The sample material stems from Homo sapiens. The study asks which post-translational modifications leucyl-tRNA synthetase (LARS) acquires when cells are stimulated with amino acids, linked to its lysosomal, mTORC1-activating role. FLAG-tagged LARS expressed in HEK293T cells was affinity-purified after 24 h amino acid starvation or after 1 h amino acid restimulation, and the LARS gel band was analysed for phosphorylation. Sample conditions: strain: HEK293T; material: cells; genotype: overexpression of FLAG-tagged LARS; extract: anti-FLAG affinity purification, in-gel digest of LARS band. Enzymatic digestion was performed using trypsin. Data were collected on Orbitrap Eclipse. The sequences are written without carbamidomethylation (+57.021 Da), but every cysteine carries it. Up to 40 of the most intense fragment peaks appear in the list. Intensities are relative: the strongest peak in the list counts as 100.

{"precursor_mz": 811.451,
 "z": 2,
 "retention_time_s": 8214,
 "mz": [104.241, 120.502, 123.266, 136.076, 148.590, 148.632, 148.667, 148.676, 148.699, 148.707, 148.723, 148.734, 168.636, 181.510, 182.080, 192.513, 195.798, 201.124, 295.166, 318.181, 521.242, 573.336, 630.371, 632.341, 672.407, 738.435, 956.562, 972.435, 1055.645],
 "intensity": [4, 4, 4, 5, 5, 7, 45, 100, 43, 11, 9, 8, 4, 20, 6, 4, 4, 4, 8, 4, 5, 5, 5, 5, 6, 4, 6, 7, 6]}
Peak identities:
y1+ +Y	182.080
y2+ +L	295.166
b3+ +FGL	318.181
b6+ +ALA	573.336
b7+ +V	672.407
b11+	956.562
b12+ +V	1055.645
imm Y	136.076
Rank 1: FGLALAVAGGVVNSALY (fairly high, 90%)
PTMs: none
Formula: C76H120N18O21
Monoisotopic mass: 1620.8875 Da
Cleavages seen: 7 of 16
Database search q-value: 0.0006
Specificity: one end was not made by the enzyme
Stretches of unproven order: F1-L3, A4-A6, A8-V11, N13-A15